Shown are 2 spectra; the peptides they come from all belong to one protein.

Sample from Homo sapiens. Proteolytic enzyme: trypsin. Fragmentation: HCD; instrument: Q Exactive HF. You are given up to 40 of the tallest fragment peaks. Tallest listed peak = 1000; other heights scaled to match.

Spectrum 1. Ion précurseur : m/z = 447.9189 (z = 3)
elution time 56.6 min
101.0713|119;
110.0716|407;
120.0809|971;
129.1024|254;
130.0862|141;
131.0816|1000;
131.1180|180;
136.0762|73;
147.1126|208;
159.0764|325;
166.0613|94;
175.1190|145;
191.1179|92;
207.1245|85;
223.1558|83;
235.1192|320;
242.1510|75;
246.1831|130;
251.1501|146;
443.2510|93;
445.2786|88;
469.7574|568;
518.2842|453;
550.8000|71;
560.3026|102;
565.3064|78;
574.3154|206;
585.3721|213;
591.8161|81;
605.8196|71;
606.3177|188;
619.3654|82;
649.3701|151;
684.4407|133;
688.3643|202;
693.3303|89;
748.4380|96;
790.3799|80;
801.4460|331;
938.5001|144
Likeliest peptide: LQTNHVTM(ox)LLR
Estimated confidence: 99%
Could also be: -
Ion assignments: 175.1190 = y1, 649.3701 = y5, 748.4380 = y6, 443.2510 = y7++, 550.8000 = y9++, 242.1510 = b2, 585.3721 = y5-CH4SO, 684.4407 = y6-CH4SO, 605.8196 = y10-H2O++, 606.3177 = y10-NH3++, 101.0713 = imm(Q), 110.0716 = imm(H)

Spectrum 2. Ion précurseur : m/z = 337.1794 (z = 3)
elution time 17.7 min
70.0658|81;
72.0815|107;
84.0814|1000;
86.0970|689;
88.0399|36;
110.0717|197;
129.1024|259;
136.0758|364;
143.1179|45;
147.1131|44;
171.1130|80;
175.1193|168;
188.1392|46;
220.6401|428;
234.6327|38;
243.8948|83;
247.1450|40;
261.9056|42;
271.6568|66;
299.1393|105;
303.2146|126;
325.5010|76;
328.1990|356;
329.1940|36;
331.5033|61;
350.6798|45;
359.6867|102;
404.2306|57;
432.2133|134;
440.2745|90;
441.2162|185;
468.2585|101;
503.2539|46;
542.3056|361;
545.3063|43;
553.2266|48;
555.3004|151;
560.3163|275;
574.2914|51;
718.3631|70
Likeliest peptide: KYYDHKR
Estimated confidence: 99%
Could also be: -
Ion assignments: 175.1193 = y1, 303.2146 = y2, 440.2745 = y3, 220.6401 = y3++, 555.3004 = y4, 718.3631 = y5, 359.6867 = y5++, 441.2162 = y6++, 350.6798 = y5-H2O++, 432.2133 = y6-H2O++, 553.2266 = b4-NH3, 331.5033 = prec-NH3+++, 84.0814 = imm(K-NH3), 88.0399 = imm(D), 110.0717 = imm(H), 136.0758 = imm(Y)

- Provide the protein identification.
  Ribosome quality control complex subunit NEMF (NEMF, O60524).

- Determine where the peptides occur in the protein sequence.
  LQTNHVTMLLR (401-411), KYYDHKR (475-481).

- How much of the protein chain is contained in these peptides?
  The peptides cover 18 of the 1076 residues, i.e. 2%.